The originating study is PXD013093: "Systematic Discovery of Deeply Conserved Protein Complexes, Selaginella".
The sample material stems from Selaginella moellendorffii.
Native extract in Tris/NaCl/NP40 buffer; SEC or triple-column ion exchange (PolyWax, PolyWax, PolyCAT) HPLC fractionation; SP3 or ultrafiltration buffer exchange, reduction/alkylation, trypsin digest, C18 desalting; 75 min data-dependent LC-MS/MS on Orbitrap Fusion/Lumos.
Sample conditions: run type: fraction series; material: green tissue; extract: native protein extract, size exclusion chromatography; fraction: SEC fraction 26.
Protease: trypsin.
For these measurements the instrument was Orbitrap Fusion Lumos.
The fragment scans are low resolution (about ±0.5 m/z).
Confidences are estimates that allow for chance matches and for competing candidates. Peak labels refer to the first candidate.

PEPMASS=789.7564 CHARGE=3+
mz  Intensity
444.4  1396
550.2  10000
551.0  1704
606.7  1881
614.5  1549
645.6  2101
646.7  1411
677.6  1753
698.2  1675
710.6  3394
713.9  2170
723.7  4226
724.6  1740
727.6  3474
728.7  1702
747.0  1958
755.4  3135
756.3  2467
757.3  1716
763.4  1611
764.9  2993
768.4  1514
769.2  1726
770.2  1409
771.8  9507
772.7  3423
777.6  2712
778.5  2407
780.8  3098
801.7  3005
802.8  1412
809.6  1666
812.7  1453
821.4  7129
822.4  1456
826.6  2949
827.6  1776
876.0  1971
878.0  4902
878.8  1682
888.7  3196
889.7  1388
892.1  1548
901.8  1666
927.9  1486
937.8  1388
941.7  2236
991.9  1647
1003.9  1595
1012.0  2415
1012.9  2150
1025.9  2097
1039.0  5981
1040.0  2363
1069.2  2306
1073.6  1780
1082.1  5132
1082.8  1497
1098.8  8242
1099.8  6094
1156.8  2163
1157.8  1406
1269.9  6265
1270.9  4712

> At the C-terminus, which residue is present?
R, arginine.

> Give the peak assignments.
- y4, 444.4
- y6 +NS, 645.6
- y8 +GV, 801.7
- y9 +S, 888.7
- y11 2+ +PL, 550.2
- y12 2+ +I, 606.7
- y15 2+ +DSQ, 771.8
- y16 2+ +V, 821.4
- y17 2+ +I, 878.0
- y19 2+ +EV, 991.9
- b6, 614.5
- b7 +I, 727.6
- b8 +V, 826.6
- b9 +D, 941.7
- b11 +SQ, 1156.8
- b12 +I, 1269.9
- b8-NH3, 809.6
- y11 or y21 2+, 1098.8
- b7 isotope, 728.7
- y8 isotope, 802.8
- b8 isotope, 827.6
- y9 isotope, 889.7
- b11 isotope, 1157.8
- b12 isotope, 1270.9

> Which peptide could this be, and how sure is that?
1) GNVDEVIVDSQIPLSGVNSVIGR (confidence 0.99)